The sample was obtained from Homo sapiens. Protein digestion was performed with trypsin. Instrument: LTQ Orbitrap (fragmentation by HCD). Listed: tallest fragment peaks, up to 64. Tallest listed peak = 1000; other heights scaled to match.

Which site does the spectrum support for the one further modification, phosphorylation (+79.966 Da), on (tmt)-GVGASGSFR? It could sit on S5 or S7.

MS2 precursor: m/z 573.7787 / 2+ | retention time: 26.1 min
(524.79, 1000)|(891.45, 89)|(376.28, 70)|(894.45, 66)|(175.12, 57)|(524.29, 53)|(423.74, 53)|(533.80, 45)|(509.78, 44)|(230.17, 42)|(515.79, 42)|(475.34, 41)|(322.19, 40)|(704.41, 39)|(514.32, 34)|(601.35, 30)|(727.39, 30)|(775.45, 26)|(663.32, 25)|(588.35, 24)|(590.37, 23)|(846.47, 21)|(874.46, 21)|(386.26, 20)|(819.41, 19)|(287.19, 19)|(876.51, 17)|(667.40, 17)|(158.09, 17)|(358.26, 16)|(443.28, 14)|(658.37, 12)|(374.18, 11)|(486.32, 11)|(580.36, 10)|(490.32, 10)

Agreement with b5+ at 601.35 and b6+ at 658.37 is found for S7 but not for S5. Localized to S7: (tmt)-GVGASGS(ph)FR.

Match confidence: 0.99
Fragment ions:
175.12 y1+
322.19 y2+
287.19 b1+
386.26 b2+
443.28 b3+
514.32 b4+
601.35 b5+
658.37 b6+
158.09 y1-NH3+
663.32 y7-H3PO4+
727.39 b7-H3PO4+
874.46 b8-H3PO4+
358.26 a2+
486.32 a4+
524.79 p-H3PO4++
230.17 intact tag